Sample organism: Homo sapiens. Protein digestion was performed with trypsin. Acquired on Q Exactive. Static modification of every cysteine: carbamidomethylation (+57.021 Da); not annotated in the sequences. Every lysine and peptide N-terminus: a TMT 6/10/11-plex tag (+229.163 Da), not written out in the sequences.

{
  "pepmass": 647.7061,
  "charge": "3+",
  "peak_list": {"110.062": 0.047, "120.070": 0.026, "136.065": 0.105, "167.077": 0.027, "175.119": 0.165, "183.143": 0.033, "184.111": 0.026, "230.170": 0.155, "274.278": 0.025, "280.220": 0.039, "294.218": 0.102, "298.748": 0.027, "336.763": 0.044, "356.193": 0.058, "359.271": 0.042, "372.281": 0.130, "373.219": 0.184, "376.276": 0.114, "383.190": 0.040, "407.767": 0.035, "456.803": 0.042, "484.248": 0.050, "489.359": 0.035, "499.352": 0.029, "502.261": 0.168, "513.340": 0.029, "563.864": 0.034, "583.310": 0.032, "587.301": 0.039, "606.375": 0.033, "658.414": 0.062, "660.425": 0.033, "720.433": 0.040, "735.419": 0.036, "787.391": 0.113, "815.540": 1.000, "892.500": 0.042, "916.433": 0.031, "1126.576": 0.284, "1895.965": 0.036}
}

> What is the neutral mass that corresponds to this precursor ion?
Mass (neutral) 1940.096 Da, computed as (m/z − 1.00728) × 3.

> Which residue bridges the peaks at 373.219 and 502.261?
The peaks are 129.042 apart, matching glutamate (E) with residue mass 129.043.

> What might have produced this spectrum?
* KLDPLEGLDEPTR | almost certain

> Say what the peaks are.
815.540 b_3, 1126.576 y_10, 373.219 y_3, 502.261 y_4, 175.119 y_1, 230.170 intact tag, 787.391 y_7, 294.218 b_1++, 356.193 y_3-NH3, 484.248 y_4-H2O, 456.803 b_4++, 720.433 b_9++, 606.375 b_7++, 916.433 y_8, 513.340 b_5++

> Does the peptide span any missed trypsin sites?
The peptide has 1, after K1.

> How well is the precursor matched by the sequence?
The theoretical value, m/z 647.7068, yields a relative error of -1.0 ppm.

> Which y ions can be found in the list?
y1, y3, y4, y7, y8 and y10.